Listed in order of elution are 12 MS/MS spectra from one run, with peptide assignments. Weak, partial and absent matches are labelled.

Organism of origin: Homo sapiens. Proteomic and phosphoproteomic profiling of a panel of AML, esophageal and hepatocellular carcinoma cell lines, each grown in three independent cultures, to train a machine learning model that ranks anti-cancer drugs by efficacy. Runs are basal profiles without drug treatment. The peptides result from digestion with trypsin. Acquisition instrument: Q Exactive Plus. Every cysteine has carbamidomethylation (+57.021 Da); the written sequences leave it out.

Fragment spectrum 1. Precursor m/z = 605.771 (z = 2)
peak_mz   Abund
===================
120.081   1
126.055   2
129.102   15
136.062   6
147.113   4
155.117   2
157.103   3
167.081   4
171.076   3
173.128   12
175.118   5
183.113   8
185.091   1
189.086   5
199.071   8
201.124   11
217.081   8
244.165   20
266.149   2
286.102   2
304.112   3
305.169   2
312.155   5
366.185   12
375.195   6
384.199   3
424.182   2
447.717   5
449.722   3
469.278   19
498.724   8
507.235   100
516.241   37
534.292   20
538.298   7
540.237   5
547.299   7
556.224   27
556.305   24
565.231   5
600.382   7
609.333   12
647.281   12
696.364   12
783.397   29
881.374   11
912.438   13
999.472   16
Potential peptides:
1) LSESSAS[Phospho]PQPK - 90%
2) LSESS[Phospho]ASPQPK - 5%
The site of the modification is ambiguous.
Modifications: phosphorylation on S7 | Explained intensity: 38% | Cleavages seen: 5 of 10 | Species: Homo sapiens | Observed mass: 1209.527 Da
Fragment matches (top candidate): 129.102 is y1-H2O | 147.113 is y1 | 173.128 is a2 | 183.113 is b2-H2O | 201.124 is b2 | 244.165 is y2 | 286.102 is int SES-H2O | 304.112 is int SES | 305.169 is y6-H3PO4²⁺ | 312.155 is b3-H2O | 469.278 is y4 | 538.298 is y5-H3PO4 | 609.333 is y6-H3PO4 | 696.364 is y7-H3PO4 | 783.397 is y8-H3PO4 | 881.374 is y8 | 912.438 is y9-H3PO4 | 999.472 is y10-H3PO4

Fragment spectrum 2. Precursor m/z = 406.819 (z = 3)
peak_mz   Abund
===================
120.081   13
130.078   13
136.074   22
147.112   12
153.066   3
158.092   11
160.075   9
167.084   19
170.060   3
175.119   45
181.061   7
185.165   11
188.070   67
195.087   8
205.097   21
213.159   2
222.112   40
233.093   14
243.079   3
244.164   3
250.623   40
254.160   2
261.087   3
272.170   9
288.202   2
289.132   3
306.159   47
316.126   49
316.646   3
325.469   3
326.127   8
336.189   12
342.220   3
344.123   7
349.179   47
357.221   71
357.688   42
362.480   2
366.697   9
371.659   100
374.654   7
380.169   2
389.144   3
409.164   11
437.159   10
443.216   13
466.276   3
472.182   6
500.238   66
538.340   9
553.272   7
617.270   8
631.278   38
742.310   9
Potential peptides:
1) ES[Phospho]YQMGHMR - 90%
2) ESY[Phospho]QMGHMR - 5%
The site of the modification is ambiguous.
Modifications: phosphorylation on S2 | Explained intensity: 46% | Cleavages seen: 6 of 8 | Species: Homo sapiens | Observed mass: 1217.435 Da
Fragment matches (top candidate): 136.074 is Y immonium | 158.092 is y1-NH3 | 175.119 is y1 | 195.087 is int GH | 222.112 is y3²⁺ | 250.623 is y4²⁺ | 289.132 is y2-NH3 | 306.159 is y2 | 326.127 is int MGH | 371.659 is y6-NH3²⁺ | 380.169 is y6²⁺ | 443.216 is y3 | 500.238 is y4 | 631.278 is y5 | 742.310 is y6-NH3

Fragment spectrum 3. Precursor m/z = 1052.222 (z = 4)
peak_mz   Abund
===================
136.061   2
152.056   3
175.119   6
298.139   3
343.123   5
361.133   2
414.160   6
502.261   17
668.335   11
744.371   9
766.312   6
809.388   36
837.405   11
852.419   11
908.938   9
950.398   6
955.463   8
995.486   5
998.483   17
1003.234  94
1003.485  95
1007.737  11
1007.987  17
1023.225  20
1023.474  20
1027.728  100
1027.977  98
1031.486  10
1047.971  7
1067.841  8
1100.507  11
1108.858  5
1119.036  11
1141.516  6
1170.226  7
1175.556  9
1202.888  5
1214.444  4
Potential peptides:
1) SPRPQQDPARPQEPTMPPPETPSEGRQPS[Phospho]PSPS[Phospho]PTER - 80%
Observed mass: 4204.859 Da
Fragment matches: 175.119 is y1 | 502.261 is y4 | 668.335 is y6-H3PO4 | 744.371 is b13²⁺ | 766.312 is y6 | 809.388 is b7 | 852.419 is y8-H3PO4 | 908.938 is b16²⁺ | 950.398 is y8 | 955.463 is b26³⁺ | 1027.728 is parent-H3PO4⁴⁺ | 1027.977 is parent-H3PO4⁴⁺ 13C | 1047.971 is parent-NH3⁴⁺ | 1119.036 is b20²⁺ | 1214.444 is y10

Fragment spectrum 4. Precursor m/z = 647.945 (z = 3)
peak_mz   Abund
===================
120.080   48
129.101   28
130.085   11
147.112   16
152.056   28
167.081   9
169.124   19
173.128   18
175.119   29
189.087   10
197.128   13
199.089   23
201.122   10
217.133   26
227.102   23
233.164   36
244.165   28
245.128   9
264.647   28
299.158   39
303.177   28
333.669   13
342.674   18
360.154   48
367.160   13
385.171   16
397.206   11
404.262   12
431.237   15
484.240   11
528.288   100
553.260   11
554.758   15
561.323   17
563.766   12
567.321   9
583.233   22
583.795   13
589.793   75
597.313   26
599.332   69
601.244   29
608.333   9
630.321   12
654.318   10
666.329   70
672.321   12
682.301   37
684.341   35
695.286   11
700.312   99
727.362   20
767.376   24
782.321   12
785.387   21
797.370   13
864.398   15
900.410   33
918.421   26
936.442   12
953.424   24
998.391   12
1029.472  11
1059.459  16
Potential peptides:
1) VPEASSEPFDTSS[Phospho]PQAGR - 99%
Modifications: phosphorylation on S13 | Explained intensity: 53% | Cleavages seen: 13 of 17 | Species: Homo sapiens | Observed mass: 1940.813 Da
Fragment matches: 120.080 is F immonium | 175.119 is y1 | 189.087 is int TS | 197.128 is b2 | 217.133 is int PF-CO | 227.102 is int PE | 245.128 is int PF | 264.647 is y5²⁺ | 299.158 is y6-H3PO4²⁺ | 303.177 is y3 | 342.674 is y7-H3PO4²⁺ | 360.154 is int PFD | 385.171 is int PEAS | 397.206 is b4 | 431.237 is y4 | 484.240 is b5 | 528.288 is y5 | 553.260 is b6-H2O | 597.313 is y6-H3PO4 | 601.244 is int PEASSE | 672.321 is a7 | 682.301 is b7-H2O | 684.341 is y7-H3PO4 | 695.286 is y6 | 700.312 is b7 | 782.321 is y7 | 785.387 is y8-H3PO4 | 797.370 is b8 | 900.410 is y9-H3PO4 | 998.391 is y9 | 1059.459 is b10

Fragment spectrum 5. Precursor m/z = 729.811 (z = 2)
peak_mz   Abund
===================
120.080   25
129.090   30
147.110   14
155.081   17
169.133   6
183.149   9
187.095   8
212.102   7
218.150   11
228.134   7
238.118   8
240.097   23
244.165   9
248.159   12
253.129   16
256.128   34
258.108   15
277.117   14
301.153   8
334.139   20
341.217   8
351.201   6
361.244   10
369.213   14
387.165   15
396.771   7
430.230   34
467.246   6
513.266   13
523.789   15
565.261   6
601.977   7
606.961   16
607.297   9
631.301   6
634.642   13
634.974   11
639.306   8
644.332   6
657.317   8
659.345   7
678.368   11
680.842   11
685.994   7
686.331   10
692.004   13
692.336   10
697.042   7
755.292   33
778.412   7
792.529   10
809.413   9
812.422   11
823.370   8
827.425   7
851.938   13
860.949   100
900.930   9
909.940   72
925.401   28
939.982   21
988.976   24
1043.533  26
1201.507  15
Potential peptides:
1) EQFEGLGST[Phospho]PDAK - 95%
2) EQFEGLGS[Phospho]TPDAK - 5%
The site of the modification is ambiguous.
Modifications: phosphorylation on T9 | Explained intensity: 26% | Cleavages seen: 5 of 12 | Species: Homo sapiens | Observed mass: 1457.607 Da
Fragment matches (top candidate): 120.080 is F immonium | 218.150 is y2 | 228.134 is int GLG | 240.097 is b2-H2O | 258.108 is b2 | 334.139 is int FEG | 387.165 is b3-H2O | 430.230 is y4 | 513.266 is y5-H3PO4 | 657.317 is y7-H3PO4 | 755.292 is y7 | 827.425 is y9-H3PO4 | 925.401 is y9 | 1201.507 is y11

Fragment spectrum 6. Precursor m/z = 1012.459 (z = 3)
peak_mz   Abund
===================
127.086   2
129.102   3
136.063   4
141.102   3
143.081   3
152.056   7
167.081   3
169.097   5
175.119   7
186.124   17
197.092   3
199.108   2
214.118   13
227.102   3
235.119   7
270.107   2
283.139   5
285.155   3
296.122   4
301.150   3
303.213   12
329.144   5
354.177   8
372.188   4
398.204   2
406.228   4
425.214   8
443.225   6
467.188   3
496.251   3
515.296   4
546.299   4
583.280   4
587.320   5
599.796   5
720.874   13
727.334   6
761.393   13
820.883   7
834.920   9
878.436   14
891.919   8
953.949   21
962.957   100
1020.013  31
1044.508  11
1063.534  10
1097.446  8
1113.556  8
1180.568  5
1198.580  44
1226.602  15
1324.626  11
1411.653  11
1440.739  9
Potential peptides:
1) NVDSS[Phospho]PETSPSVSPMPHSSSIANLQTASK - 65%
2) NVDS[Phospho]SPETSPSVSPMPHSSSIANLQTASK - 15%
3) NVDSSPETS[Phospho]PSVSPMPHSSSIANLQTASK - 5%
The site of the modification is ambiguous.
Species: Homo sapiens | Observed mass: 3034.355 Da
Fragment matches (top candidate): 129.102 is y1-H2O | 186.124 is a2 | 197.092 is b2-NH3 | 199.108 is int PE-CO | 214.118 is b2 | 227.102 is int PE | 235.119 is int PH | 301.150 is a3 | 329.144 is b3 | 406.228 is y4 | 720.874 is y14²⁺ | 834.920 is y16²⁺ | 878.436 is y17²⁺ | 1020.013 is y20²⁺ | 1063.534 is y21²⁺ | 1440.739 is y14

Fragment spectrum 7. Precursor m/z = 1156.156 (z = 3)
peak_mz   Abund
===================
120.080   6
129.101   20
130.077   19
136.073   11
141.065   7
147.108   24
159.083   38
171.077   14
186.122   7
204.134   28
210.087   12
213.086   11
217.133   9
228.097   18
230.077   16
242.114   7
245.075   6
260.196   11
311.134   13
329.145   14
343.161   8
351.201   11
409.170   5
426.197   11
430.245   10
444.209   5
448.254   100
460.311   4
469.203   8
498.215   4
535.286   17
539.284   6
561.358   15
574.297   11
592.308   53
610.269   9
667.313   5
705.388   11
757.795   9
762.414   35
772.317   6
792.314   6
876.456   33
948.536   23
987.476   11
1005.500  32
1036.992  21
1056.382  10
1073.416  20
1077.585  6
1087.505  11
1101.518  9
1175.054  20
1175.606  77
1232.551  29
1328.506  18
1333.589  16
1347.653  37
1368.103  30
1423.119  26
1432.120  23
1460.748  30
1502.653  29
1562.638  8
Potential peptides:
1) ASSTGTES[Phospho]SDDFEERDPDLGDGLENGLGSPFGK - 65%
2) AS[Phospho]STGTESSDDFEERDPDLGDGLENGLGSPFGK - 10%
3) ASSTGTESS[Phospho]DDFEERDPDLGDGLENGLGSPFGK - 10%
4) ASS[Phospho]TGTESSDDFEERDPDLGDGLENGLGSPFGK - 5%
The site of the modification is ambiguous.
Species: Homo sapiens | Observed mass: 3465.446 Da
Fragment matches (top candidate): 120.080 is F immonium | 129.101 is y1-H2O | 141.065 is b2-H2O | 186.122 is y2-H2O | 204.134 is y2 | 213.086 is int DP | 228.097 is b3-H2O | 230.077 is int GDG | 242.114 is int GSP | 329.145 is b4-H2O | 343.161 is int LGDG | 351.201 is y3 | 430.245 is y4-H2O | 448.254 is y4 | 498.215 is int PDLGD | 535.286 is y5 | 574.297 is y6-H2O | 592.308 is y6 | 705.388 is y7 | 762.414 is y8 | 876.456 is y9 | 987.476 is y10-H2O | 1005.500 is y10 | 1036.992 is y20²⁺ | 1101.518 is y21²⁺ | 1175.054 is y22²⁺ | 1175.606 is y12 | 1232.551 is y23²⁺ | 1333.589 is y25²⁺ | 1347.653 is y14 | 1368.103 is y26-H3PO4²⁺ | 1460.748 is y15

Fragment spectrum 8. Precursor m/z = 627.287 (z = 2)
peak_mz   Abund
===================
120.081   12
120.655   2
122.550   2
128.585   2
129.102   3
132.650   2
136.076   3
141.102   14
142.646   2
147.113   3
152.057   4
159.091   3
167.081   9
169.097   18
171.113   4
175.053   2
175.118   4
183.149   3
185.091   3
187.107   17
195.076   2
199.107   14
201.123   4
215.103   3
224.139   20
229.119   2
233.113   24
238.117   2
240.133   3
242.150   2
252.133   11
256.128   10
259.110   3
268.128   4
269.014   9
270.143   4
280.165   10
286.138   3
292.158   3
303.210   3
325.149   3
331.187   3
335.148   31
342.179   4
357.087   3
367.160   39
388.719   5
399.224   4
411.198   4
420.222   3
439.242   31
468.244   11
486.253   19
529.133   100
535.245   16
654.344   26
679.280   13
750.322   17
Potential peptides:
1) TPSLSPASS[Phospho]LDV - 50%
2) TPSLSPAS[Phospho]SLDV - 40%
The site of the modification is ambiguous.
Species: Homo sapiens | Observed mass: 1252.559 Da
Fragment matches (top candidate): 171.113 is a2 | 199.107 is b2 | 215.103 is y2-H2O | 233.113 is y2 | 268.128 is b3-H2O | 286.138 is b3 | 399.224 is b4 | 468.244 is b5-H2O | 486.253 is b5 | 654.344 is b7

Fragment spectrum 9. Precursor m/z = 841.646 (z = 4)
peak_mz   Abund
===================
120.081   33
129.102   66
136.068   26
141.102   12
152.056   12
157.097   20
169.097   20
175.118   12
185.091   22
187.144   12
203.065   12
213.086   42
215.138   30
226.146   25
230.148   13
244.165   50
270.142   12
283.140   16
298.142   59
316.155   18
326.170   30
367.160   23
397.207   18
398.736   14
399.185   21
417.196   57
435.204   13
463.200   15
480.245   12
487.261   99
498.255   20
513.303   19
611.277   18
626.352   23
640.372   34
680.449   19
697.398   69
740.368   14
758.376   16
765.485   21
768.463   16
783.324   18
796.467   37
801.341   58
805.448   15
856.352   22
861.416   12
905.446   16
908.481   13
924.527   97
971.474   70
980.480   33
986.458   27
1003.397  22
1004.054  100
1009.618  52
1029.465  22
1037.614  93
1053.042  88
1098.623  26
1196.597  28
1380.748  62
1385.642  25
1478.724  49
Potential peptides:
1) RVVLGDGVQLPPGDYSTT[Phospho]PGGTLFSTT[Phospho]PGGTR - 20%
2) RVVLGDGVQLPPGDYSTT[Phospho]PGGTLFS[Phospho]TTPGGTR - 10%
3) RVVLGDGVQLPPGDYS[Phospho]TTPGGTLFSTT[Phospho]PGGTR - 10%
4) RVVLGDGVQLPPGDYS[Phospho]TTPGGTLFS[Phospho]TTPGGTR - 5%
The site of the modification is ambiguous.
Observed mass: 3362.555 Da
Fragment matches (top candidate): 120.081 is b2-NH3²⁺ | 175.118 is y1 | 367.160 is int PPGD | 398.736 is b8²⁺ | 487.261 is y5 | 640.372 is b6 | 697.398 is b7 | 758.376 is y8-H3PO4 | 796.467 is b8 | 856.352 is y8 | 905.446 is y9-H3PO4 | 924.527 is b9 | 1009.618 is a10 | 1037.614 is b10

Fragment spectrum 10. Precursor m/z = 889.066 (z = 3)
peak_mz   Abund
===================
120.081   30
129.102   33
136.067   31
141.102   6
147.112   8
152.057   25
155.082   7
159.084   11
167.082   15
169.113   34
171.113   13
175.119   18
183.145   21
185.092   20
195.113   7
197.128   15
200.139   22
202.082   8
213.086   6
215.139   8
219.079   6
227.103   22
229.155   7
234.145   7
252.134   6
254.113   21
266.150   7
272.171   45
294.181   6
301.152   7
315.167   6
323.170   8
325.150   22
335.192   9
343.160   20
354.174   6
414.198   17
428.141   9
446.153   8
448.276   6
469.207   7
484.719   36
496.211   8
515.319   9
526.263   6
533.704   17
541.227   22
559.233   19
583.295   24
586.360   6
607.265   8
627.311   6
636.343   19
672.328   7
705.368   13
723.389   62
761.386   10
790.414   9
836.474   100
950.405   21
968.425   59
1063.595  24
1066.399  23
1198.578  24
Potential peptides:
1) EDSNILS[Phospho]FDSDGNQNILSSTLTSK - 50%
2) EDSNILSFDS[Phospho]DGNQNILSSTLTSK - 40%
The site of the modification is ambiguous.
Species: Homo sapiens | Observed mass: 2664.176 Da
Fragment matches (top candidate): 120.081 is F immonium | 129.102 is y1-H2O | 147.112 is y1 | 234.145 is y2 | 315.167 is int SNI | 335.192 is y3 | 428.141 is b4-H2O | 446.153 is b4 | 448.276 is y4 | 541.227 is b5-H2O | 559.233 is b5 | 672.328 is b6 | 705.368 is y7-H2O | 723.389 is y7 | 836.474 is y8 | 1063.595 is y10

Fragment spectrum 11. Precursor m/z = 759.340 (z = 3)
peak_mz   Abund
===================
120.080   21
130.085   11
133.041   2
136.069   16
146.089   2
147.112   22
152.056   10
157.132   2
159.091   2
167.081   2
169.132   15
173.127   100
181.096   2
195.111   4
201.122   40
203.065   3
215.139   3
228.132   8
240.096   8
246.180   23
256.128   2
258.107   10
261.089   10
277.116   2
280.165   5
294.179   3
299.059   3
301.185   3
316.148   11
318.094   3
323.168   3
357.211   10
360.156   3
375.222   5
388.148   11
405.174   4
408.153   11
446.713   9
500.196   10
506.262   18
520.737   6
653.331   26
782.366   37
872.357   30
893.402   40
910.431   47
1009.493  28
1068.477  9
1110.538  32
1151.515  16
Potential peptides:
1) SLDSDLS[Phospho]DGPVTVQEFMEVK - 55%
2) SLDS[Phospho]DLSDGPVTVQEFMEVK - 40%
The site of the modification is ambiguous.
Species: Homo sapiens | Observed mass: 2274.998 Da
Fragment matches (top candidate): 120.080 is F immonium | 130.085 is y1-NH3 | 147.112 is y1 | 173.127 is a2 | 201.122 is b2 | 203.065 is int DS | 228.132 is int VQ | 240.096 is int QE-H2O | 246.180 is y2 | 258.107 is int QE | 261.089 is int ME | 277.116 is int EF | 316.148 is b3 | 318.094 is int DSD | 357.211 is y3-H2O | 360.156 is int MEV | 375.222 is y3 | 405.174 is int QEF | 446.713 is y7-H2O²⁺ | 500.196 is b5-H2O | 506.262 is y4 | 653.331 is y5 | 782.366 is y6 | 872.357 is b9-H3PO4 | 893.402 is y7-NH3 | 910.431 is y7 | 1009.493 is y8 | 1068.477 is b11-H3PO4 | 1110.538 is y9

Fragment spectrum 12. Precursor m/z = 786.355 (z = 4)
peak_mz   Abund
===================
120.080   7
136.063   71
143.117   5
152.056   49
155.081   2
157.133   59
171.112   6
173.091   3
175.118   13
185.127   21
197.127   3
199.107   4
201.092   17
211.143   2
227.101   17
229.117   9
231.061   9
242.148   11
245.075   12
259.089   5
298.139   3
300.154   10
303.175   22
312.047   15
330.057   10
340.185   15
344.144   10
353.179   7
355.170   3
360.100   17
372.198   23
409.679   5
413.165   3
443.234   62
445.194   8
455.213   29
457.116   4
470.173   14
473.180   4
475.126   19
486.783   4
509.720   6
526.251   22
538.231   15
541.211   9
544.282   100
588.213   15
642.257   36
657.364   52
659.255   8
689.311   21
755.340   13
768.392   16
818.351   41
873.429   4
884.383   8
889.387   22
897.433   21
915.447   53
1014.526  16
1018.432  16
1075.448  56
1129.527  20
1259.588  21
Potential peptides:
1) AIPELDAYEAEGLALDDEDVEELTAS[Phospho]QR - 90%
Modifications: phosphorylation on S26 | Explained intensity: 60% | Cleavages seen: 9 of 27 | Species: Homo sapiens | Observed mass: 3141.391 Da
Fragment matches: 143.117 is int GL-CO | 155.081 is int TA-H2O | 157.133 is a2 | 171.112 is int GL | 173.091 is int TA | 175.118 is y1 | 185.127 is b2 | 199.107 is int PE-CO | 211.143 is int IP | 227.101 is int PE | 229.117 is int LD | 231.061 is int DD | 242.148 is int GLA | 245.075 is int DE | 259.089 is int EE | 300.154 is int LDA | 303.175 is y2 | 340.185 is int IPE | 344.144 is int LDD | 360.100 is int DDE | 372.198 is y3-H3PO4 | 443.234 is y4-H3PO4 | 455.213 is int PELD | 470.173 is y3 | 475.126 is int DDED | 526.251 is int PELDA | 541.211 is y4 | 544.282 is y5-H3PO4 | 642.257 is y5 | 657.364 is y6-H3PO4 | 689.311 is int PELDAY | 755.340 is y6 | 873.429 is b8 | 884.383 is y7 | 915.447 is y8-H3PO4